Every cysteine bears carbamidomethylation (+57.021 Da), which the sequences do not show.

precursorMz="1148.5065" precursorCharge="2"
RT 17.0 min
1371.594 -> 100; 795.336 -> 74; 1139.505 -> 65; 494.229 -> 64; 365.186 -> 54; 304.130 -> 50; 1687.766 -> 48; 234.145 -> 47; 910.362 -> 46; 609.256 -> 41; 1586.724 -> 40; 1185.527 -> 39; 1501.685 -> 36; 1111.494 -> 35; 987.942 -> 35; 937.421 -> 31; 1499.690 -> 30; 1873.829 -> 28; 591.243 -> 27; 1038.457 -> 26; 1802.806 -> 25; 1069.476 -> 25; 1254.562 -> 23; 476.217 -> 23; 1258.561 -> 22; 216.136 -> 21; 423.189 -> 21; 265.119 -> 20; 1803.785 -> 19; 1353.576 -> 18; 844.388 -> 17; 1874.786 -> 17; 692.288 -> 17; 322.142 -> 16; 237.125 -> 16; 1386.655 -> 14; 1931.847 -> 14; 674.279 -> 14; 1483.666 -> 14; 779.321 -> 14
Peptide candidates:
- GTYTGETSKGEFKDWDEMSK | 0.99
Error: -0.7 ppm; Share of listed intensity explained: 94%; Bonds covered: 15 of 19; Neutral mass: 2294.998 Da
Identified fragments: 234.15 = y2 +SK, 365.19 = y3 +M, 494.23 = y4 +E, 795.34 = y6 +WD, 910.36 = y7 +D, 1038.46 = y8 +K, 1185.53 = y9 +F, 1371.59 = y11 +GE, 1499.69 = y12 +K, 1586.72 = y13 +S, 1873.83 = y16 +GET, 937.42 = y16++, 987.94 = y17++ +T, 1069.48 = y18++ +Y, 322.14 = b3 +GTY, 423.19 = b4 +T, 609.26 = b6 +GE, 1111.49 = b11, 1258.56 = b12 +F, 1386.66 = b13 +K, 1501.69 = b14 +D, 1687.77 = b15 +W, 844.39 = b15++, 1802.81 = b16 +D, 1931.85 = b17 +E, 216.14 = y2-H2O, 476.22 = y4-H2O, 1353.58 = y11-H2O, 304.13 = b3-H2O, 591.24 = b6-H2O, 692.29 = b7-H2O, 779.32 = b8-H2O, 1483.67 = b14-H2O, 1139.51 = prec-H2O++, 237.13 = int(TY-CO), 265.12 = int(TY)

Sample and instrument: Peptides were produced with trypsin as the protease. How were the spectra acquired? On Q Exactive HF, using HCD.